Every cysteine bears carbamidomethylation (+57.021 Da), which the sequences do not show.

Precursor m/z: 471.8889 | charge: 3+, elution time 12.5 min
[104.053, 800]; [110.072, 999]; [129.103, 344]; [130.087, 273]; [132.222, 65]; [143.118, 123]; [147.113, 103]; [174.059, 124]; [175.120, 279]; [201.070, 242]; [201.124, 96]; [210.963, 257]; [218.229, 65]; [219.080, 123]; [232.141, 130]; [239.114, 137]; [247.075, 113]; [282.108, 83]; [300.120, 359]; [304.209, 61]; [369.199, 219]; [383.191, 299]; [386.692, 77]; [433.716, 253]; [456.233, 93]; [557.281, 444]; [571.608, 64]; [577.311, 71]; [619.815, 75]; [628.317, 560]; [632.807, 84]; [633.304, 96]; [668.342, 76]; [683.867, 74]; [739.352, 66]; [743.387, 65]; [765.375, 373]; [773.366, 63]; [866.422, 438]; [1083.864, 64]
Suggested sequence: MDTTVTHATSHGR
Conf.: high
Formula: C56H92N20O21S
Monoisotopic mass: 1412.6467 Da
Mass error: -1.3 ppm
Bond coverage: 9 of 12
Protein match: Basement membrane-specific heparan sulfate proteoglycan core protein (HSPG2, P98160)
Protein positions: 712-724
Stretches of unproven order: M1-D2, T3-V5
Labelled peaks:
104.053 → M immonium
110.072 → H immonium
175.120 → y1
201.124 → int. TV
219.080 → a2
232.141 → y2
239.114 → int. TH
247.075 → b2
369.199 → y3
383.191 → y7++
433.716 → y8++
456.233 → y4
557.281 → y5
628.317 → y6
632.807 → y12-H2O++
633.304 → y12-NH3++
765.375 → y7
866.422 → y8

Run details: Organism: Homo sapiens. Label-free quantitative proteomics of microvessels isolated from human brain samples to measure drug-metabolizing enzymes, transporters and other proteins for use in physiologically based pharmacokinetic models. The samples are individual donor brains. Sample conditions: material: brain microvessels; extract: tryptic peptides (FASP). The proteins were cleaved with trypsin. The fragmentation method was HCD, and the measurements were made on Q Exactive HF.